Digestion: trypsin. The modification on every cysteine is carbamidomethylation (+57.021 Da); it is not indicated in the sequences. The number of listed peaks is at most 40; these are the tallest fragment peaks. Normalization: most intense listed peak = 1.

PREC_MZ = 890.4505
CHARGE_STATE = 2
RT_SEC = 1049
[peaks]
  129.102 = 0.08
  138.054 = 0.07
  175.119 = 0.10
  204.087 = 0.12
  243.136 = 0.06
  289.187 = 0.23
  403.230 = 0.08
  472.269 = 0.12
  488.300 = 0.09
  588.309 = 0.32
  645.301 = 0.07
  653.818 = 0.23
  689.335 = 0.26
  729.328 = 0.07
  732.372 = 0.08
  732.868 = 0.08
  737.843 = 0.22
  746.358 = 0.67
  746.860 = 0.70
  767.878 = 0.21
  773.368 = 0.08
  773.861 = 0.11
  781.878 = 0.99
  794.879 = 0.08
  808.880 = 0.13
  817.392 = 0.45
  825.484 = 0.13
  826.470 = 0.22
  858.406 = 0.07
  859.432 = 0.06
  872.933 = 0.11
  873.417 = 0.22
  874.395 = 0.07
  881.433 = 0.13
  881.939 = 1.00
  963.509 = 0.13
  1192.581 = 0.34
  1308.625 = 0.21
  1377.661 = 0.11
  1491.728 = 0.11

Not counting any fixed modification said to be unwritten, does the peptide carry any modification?
No.

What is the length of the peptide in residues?
It has 17 residues.

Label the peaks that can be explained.
289.187 [y3 +AAK], 403.230 [y4 +N], 588.309 [y6 +NA], 1308.625 [y13], 732.868 [y14++ +R], 472.269 [b4], 826.470 [b8], 963.509 [b9 +H], 1192.581 [b11 +ND], 653.818 [b12++ +N], 1377.661 [b13 +A], 689.335 [b13++], 1491.728 [b14 +N], 746.358 [b14++], 781.878 [b15++ +A], 129.102 [y1-H2O], 645.301 [b12-NH3++], 737.843 [b14-NH3++], 773.368 [b15-NH3++], 808.880 [b16-NH3++], 881.433 [precursor-H2O++], 881.939 [precursor-NH3++], 746.860 [b14++ 13C]

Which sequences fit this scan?
ALMRPIGSHNDNANAAK
Est. probability: 0.99
Alternative assignments: none

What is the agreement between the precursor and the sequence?
We calculate m/z 890.4496, so the error is +1.0 ppm.

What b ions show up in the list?
b4, b8, b9, b11, b12, b13, b14 and b15.

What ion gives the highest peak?
You are looking at precursor-NH3++ at m/z 881.939, which corresponds to the whole peptide after loss of ammonia.

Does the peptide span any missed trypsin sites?
Missed cleavages: none.